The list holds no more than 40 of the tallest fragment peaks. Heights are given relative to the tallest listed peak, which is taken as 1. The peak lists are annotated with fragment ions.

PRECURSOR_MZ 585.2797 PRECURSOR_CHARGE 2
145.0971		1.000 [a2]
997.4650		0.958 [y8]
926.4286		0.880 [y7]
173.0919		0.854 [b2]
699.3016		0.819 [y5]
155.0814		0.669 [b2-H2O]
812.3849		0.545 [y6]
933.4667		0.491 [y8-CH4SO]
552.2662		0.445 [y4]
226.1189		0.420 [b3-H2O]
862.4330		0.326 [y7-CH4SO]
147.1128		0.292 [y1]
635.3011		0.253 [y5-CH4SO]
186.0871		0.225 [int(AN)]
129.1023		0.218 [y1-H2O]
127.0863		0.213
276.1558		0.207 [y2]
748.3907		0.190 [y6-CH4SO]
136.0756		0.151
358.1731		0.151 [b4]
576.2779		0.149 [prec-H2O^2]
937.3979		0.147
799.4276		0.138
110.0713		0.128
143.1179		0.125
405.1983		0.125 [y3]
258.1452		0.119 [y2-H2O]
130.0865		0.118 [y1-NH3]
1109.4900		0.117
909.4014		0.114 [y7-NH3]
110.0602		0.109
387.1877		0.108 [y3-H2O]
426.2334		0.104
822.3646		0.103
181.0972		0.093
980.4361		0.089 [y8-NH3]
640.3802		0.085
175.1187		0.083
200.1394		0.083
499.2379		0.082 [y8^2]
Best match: ATANIM(ox)FEEK
How sure: 0.99
Other contenders: none in contention
Modifications: oxidation on M6
Mass error: +1.2 ppm
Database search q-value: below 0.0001

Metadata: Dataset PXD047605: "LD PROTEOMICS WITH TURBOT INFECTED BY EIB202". The sample under study is from Scophthalmus maximus. Experimental condition: material: liver lipid droplets; time: 48 hours post-injection; treatment: PBS injection (control). Digest: trypsin. Instrument: Q Exactive HF (fragmentation by HCD).